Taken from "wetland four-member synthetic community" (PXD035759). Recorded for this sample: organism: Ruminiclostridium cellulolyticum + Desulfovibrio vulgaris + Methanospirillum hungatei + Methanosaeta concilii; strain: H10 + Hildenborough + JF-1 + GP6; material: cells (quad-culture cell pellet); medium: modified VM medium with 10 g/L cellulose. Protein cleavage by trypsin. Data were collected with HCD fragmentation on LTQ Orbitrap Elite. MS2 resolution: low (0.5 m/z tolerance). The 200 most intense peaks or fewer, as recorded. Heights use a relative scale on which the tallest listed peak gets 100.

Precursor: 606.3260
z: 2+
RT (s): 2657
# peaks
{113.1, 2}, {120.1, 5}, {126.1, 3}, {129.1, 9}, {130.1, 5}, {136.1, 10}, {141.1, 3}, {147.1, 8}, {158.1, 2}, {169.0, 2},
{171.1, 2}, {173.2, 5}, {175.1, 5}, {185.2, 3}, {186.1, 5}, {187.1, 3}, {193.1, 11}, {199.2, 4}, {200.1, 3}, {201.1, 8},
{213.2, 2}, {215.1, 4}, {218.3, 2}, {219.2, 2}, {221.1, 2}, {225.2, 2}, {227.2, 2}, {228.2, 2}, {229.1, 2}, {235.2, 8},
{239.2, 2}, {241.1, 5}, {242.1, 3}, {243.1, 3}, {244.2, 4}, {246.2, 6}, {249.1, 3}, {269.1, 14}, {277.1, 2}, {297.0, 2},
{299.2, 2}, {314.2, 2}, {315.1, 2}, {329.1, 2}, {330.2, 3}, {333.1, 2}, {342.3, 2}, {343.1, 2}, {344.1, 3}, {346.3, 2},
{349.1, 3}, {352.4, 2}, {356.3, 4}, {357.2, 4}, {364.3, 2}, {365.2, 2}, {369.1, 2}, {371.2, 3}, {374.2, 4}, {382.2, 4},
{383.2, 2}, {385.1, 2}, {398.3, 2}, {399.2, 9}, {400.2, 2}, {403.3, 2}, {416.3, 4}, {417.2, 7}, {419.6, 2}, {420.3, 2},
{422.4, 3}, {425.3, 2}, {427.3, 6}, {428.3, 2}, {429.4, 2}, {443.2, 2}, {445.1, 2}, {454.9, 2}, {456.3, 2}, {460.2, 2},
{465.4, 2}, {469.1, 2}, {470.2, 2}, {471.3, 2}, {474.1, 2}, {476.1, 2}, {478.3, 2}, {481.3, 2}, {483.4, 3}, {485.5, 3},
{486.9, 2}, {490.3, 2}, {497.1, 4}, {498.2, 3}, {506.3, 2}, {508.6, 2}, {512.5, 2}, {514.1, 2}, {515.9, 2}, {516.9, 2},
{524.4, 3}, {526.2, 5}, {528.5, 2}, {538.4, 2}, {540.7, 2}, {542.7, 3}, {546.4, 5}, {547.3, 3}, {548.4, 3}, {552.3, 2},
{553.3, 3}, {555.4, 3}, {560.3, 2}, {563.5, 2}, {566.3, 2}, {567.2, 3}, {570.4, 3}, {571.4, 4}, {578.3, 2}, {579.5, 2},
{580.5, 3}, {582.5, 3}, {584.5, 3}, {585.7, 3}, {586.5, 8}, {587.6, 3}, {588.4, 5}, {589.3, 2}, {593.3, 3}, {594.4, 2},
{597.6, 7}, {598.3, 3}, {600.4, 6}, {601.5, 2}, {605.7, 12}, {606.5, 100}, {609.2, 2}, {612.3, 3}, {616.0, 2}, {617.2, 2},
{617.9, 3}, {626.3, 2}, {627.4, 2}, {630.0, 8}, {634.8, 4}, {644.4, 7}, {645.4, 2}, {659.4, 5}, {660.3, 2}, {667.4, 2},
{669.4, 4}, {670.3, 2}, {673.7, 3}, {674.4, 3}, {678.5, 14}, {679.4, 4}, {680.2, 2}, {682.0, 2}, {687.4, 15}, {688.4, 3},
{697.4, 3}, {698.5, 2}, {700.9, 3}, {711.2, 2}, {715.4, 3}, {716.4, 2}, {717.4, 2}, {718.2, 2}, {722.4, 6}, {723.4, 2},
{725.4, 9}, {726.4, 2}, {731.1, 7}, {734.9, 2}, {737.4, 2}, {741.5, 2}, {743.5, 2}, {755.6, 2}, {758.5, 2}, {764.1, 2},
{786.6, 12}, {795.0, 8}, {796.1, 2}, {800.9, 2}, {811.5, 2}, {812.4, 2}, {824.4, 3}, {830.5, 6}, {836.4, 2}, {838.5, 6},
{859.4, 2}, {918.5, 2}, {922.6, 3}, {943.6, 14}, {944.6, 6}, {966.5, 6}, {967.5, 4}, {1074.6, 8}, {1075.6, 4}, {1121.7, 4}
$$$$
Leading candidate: HMIDDLLQVK (firm)
Formula: C53H90N14O16S; Calculated mass: 1210.6380 Da; Matched intensity: 17%; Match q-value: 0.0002; Protein: Chorismate synthase (aroC, B8I5M1); Location: 210-219; Species: Ruminiclostridium cellulolyticum; Observed mass: 1210.637 Da; Order not fixed by the main ion series: none
Annotated peaks:
129.1  y1-H2O+
147.1  y1+
241.1  a2+
246.2  y2+
269.1  b2+
374.2  y3+
382.2  b3+
597.6  p-H2O++
600.4  y5+
601.5  y5+ isotope
612.3  b5+
715.4  y6+
725.4  b6+
726.4  b6+ isotope
830.5  y7+
838.5  b7+
943.6  y8+
944.6  y8+ isotope
966.5  b8+
967.5  b8+ isotope
1074.6  y9+
1075.6  y9+ isotope